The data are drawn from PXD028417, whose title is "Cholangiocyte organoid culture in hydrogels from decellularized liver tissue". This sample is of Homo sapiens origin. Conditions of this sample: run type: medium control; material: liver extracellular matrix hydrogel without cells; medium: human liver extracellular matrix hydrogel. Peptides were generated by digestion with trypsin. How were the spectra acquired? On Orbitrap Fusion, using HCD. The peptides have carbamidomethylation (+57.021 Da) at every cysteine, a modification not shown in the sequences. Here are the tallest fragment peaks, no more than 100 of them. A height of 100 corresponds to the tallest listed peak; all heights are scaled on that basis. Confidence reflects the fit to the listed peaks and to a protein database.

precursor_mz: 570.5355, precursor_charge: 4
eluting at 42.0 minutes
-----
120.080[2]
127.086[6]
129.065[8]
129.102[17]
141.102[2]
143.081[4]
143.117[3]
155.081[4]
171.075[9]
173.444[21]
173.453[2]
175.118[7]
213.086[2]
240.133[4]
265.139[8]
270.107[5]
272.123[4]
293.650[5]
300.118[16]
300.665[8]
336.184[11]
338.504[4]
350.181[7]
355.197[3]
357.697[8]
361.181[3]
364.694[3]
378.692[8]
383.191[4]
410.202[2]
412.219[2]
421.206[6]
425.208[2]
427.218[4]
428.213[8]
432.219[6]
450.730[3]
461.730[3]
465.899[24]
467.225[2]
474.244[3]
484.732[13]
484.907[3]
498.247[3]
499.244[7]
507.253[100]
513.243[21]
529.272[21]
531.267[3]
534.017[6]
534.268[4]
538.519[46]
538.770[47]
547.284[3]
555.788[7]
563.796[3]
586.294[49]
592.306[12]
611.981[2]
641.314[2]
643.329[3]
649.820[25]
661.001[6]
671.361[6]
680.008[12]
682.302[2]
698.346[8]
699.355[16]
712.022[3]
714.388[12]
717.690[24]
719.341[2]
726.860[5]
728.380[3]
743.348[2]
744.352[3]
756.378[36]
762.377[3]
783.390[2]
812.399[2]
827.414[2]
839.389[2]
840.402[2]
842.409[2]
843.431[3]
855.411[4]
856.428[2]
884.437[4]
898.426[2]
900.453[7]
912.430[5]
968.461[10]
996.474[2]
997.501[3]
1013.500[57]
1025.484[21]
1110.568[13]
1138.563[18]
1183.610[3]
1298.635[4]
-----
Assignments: nothing assigned
Sequence: no reliable match